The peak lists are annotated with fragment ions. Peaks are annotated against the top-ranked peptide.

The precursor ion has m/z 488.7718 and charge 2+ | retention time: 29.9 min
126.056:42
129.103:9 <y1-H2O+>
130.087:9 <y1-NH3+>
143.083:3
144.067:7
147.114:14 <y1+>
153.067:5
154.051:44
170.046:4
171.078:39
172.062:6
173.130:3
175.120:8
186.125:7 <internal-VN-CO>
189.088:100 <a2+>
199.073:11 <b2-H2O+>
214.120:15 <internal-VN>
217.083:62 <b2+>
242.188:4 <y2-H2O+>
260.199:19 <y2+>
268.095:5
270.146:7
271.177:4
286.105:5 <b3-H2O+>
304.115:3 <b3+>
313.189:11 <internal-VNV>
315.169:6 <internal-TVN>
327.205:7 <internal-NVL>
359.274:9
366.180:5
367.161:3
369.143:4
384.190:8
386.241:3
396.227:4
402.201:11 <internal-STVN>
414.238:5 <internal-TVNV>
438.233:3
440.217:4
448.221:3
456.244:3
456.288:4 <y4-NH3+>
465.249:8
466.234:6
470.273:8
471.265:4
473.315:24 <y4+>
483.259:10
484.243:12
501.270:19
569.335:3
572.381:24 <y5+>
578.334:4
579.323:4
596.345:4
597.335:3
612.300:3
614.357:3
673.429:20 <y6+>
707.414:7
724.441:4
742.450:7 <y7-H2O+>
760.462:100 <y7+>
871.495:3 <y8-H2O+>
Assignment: SESTVNVLK
Match probability: 99%
Not ruled out: none
Molecular formula: C41H73N11O16
Calculated monoisotopic mass: 975.5237 Da
Explained intensity: 60%
Bond coverage: 6 of 8
Species: Homo sapiens
Order not shown by the fragments: S1-E2, N6-V7

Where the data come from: Taxon: Homo sapiens. Fragmentation was carried out by HCD.